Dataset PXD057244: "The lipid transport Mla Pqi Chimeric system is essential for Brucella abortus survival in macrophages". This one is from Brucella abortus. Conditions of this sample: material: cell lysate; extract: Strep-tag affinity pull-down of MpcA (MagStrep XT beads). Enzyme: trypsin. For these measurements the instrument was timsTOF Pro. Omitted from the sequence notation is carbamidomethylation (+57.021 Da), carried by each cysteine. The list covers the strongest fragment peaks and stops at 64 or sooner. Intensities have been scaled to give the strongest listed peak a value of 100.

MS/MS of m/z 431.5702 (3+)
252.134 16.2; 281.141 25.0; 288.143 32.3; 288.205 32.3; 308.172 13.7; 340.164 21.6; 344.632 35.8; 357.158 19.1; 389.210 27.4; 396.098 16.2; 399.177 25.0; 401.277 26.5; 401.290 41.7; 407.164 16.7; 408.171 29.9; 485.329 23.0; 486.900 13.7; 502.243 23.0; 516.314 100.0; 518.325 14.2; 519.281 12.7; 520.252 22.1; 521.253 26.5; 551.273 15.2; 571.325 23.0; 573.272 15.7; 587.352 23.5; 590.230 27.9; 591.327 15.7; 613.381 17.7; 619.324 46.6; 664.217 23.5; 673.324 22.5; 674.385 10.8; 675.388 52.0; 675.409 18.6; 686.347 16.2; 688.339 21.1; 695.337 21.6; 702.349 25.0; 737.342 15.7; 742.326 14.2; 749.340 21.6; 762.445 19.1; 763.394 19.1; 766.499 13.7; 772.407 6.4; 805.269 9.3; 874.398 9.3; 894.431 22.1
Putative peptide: LGHPDVSADILR, 99%
Modifications: none
Formula: C56H93N17O18
Monoisotopic mass: 1291.6884 Da
Error: +0.2 ppm
Share of listed intensity explained: 31%
Bonds covered: 7 of 11
Precursor neutral mass: 1291.689 Da
Assignments:
252.134 16.2 (none); 281.141 25.0 (none); 288.143 32.3 (none); 288.205 32.3 (y2); 308.172 13.7 (b3); 340.164 21.6 (none); 344.632 35.8 (none); 357.158 19.1 (none); 389.210 27.4 (none); 396.098 16.2 (none); 399.177 25.0 (none); 401.277 26.5 (none); 401.290 41.7 (y3); 407.164 16.7 (none); 408.171 29.9 (none); 485.329 23.0 (none); 486.900 13.7 (none); 502.243 23.0 (b5-18); 516.314 100.0 (y4); 518.325 14.2 (none); 519.281 12.7 (none); 520.252 22.1 (b5); 521.253 26.5 (none); 551.273 15.2 (none); 571.325 23.0 (none); 573.272 15.7 (none); 587.352 23.5 (y5); 590.230 27.9 (none); 591.327 15.7 (a6); 613.381 17.7 (none); 619.324 46.6 (b6); 664.217 23.5 (none); 673.324 22.5 (none); 674.385 10.8 (y6); 675.388 52.0 (none); 675.409 18.6 (none); 686.347 16.2 (none); 688.339 21.1 (b7-18); 695.337 21.6 (none); 702.349 25.0 (none); 737.342 15.7 (none); 742.326 14.2 (none); 749.340 21.6 (none); 762.445 19.1 (none); 763.394 19.1 (none); 766.499 13.7 (none); 772.407 6.4 (none); 805.269 9.3 (none); 874.398 9.3 (b9-18); 894.431 22.1 (none)